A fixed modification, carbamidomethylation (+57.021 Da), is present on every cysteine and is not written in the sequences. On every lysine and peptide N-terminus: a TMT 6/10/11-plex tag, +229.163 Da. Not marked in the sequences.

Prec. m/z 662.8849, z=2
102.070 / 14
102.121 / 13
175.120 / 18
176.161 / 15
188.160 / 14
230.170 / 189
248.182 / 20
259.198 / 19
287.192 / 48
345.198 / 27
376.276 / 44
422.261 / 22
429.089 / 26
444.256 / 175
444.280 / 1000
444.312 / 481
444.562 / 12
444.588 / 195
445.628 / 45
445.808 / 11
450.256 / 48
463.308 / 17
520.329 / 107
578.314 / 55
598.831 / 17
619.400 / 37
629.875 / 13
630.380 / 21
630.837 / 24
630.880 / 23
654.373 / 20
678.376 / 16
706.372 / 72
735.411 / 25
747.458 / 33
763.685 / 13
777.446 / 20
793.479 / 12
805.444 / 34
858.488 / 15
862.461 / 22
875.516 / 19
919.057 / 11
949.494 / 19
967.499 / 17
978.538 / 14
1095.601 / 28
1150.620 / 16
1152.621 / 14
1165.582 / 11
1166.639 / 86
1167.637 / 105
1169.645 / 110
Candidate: GYQQVGSK
Confidence: 0.99
Formula: C53[13C]8H99N13[15N]2O17; Monoisotopic mass: 1323.7552 Da; Mass error: +0.0 ppm; Share of listed intensity explained: 25%; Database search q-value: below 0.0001; Protein match: Protein disulfide isomerase Creld1 (Creld1, Q4V7F2); Position in protein: 295-302; Neutral mass: 1323.755 Da
Interpreted peaks: cleaved tag at 230.170 | a1+ at 259.198 | b1+ at 287.192 | y1+ at 376.276 | a2+ at 422.261 | b2+ at 450.256 | y2+ at 463.308 | y3+ at 520.329 | b3+ at 578.314 | y4+ at 619.400 | p-NH3++ at 654.373 | a4+ at 678.376 | b4+ at 706.372 | y5+ at 747.458 | a5+ at 777.446 | b5+ at 805.444 | y6-NH3+ at 858.488 | b6+ at 862.461 | y6+ at 875.516 | b7+ at 949.494

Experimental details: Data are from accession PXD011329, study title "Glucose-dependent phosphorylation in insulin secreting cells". Derived from Rattus norvegicus. The sample: strain: INS-1E; material: cell lysate; medium: Krebs-Ringer bicarbonate HEPES buffer; multiplexed conditions: high glucose 16.7 mM and low glucose 2.5 mM at 5, 30 and 60 min. The peptides come from proteins digested with trypsin. Data were collected on LTQ Orbitrap Elite.